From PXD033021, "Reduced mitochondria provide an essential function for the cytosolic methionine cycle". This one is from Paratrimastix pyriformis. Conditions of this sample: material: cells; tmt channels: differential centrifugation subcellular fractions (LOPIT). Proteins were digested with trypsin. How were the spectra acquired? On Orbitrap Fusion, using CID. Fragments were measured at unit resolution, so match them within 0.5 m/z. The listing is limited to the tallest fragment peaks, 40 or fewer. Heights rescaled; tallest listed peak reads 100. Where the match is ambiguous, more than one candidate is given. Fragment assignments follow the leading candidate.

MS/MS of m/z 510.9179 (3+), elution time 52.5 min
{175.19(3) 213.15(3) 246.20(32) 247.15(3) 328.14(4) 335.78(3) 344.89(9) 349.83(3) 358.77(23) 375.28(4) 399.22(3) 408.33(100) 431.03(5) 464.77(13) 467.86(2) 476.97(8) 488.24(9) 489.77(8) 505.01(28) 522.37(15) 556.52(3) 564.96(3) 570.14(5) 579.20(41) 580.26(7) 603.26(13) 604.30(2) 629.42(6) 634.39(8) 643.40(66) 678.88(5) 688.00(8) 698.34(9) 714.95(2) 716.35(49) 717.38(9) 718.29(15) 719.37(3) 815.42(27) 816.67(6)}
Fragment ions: 175.19 y1, 246.20 y2, 358.77 b4²⁺, 375.28 y3, 408.33 y7²⁺, 464.77 b6²⁺, 488.24 y4, 505.01 p-H2O³⁺, 522.37 b7²⁺, 579.20 b3 or b8²⁺, 603.26 y5, 604.30 y5 isotope, 634.39 b9-H2O²⁺, 643.40 b9²⁺, 678.88 b10²⁺, 698.34 b4-H2O, 716.35 b4, 717.38 b4 isotope, 718.29 y6, 719.37 y6 isotope, 815.42 y7
Candidate peptides:
1) [TMT6plex]-AYDHPDDLEAR (secure)
Molecular formula: C63[13C]4H100N17[15N]O23 | Monoisotopic mass: 1529.7313 Da | Matched intensity: 84% | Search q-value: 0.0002 | Protein match: Alcohol dehydrogenase (PAPYR_3898, A0ABQ8UKW2) | Protein positions: 229-239 | Taxon: Paratrimastix pyriformis | Residues whose order the peaks leave open: A1-H4